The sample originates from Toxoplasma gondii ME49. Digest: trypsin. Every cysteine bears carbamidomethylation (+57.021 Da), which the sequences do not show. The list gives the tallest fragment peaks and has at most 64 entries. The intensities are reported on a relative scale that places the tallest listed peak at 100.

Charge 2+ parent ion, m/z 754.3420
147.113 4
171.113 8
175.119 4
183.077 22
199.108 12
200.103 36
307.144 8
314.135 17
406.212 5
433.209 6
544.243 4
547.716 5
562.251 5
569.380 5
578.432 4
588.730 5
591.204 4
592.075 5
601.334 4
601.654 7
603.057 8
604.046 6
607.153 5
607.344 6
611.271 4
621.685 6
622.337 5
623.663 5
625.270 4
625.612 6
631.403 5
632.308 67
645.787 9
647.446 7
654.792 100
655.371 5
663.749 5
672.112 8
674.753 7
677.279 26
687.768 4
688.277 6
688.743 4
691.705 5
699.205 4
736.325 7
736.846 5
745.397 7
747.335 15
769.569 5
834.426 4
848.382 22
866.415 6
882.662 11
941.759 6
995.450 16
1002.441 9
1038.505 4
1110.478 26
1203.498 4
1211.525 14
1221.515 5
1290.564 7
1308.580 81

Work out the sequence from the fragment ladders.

The precursor at m/z 754.3420, charge 2+, has a neutral mass of 1506.669 Da.

From the C-terminus, the y series, with water plus one proton (19.018) as its origin:
y1 147.113: +128.095 = K
y2 307.144: +160.031 = C(+57.02)
y3 406.212: +99.068 = V
y5 632.308: +226.096 = a gap that may be E + P (this step gives no order)
y6 747.335: +115.027 = D
y7 848.382: +101.047 = T
y8 995.450: +147.068 = F
y9 1110.478: +115.028 = D
y10 1211.525: +101.047 = T
y11 1308.580: +97.055 = P
Remaining mass between the last y ion and MH+: 199.10 = a gap that may be A + Q (this step gives no order)

These singly charged ions give only part of the sequence: [199.10]PTDFTD[226.096]VCK.

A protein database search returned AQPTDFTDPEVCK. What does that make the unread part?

- AQ: calculated 199.096, observed 199.10
- PE: calculated 226.095, observed 226.096
Whole peptide: calculated 1506.666 Da, measured 1506.669.

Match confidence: firm, 99%
Marked peaks:
654.792,y11(2+)
1308.580,y11
632.308,y5
200.103,b2
1110.478,y9
677.279,int(PTDFTD)
183.077,b2-NH3
848.382,y7
314.135,int(PTD)
995.450,y8
747.335,y6
1211.525,y10
199.108,int(PT)
645.787,y11-H2O(2+)
171.113,int(PT-CO)
307.144,y2
1290.564,y11-H2O
562.251,int(PTDFT)
406.212,y3
147.113,y1